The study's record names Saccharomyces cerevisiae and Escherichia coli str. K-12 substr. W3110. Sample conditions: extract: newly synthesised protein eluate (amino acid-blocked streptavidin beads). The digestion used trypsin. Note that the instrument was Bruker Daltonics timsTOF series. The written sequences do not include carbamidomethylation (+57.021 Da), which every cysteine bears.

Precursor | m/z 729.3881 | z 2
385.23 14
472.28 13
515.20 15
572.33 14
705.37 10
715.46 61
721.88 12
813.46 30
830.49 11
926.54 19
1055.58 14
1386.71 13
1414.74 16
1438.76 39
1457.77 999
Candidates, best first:
  ANEAELDSILARR (confidence 90%)
Formula: C60H104N20O22
Calculated monoisotopic mass: 1456.7634 Da
Precursor error: -1.2 ppm
Bond coverage: 5 of 12
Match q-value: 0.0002
Protein's organism: Escherichia coli
Peak annotations: y3-NH3 (385.23); y8²⁺ (472.28); b5 (515.20); y10²⁺ (572.33); y6 (715.46); y7-NH3 (813.46); y7 (830.49); y8-NH3 (926.54); y9-NH3 (1055.58); y12 (1386.71); precursor (1457.77)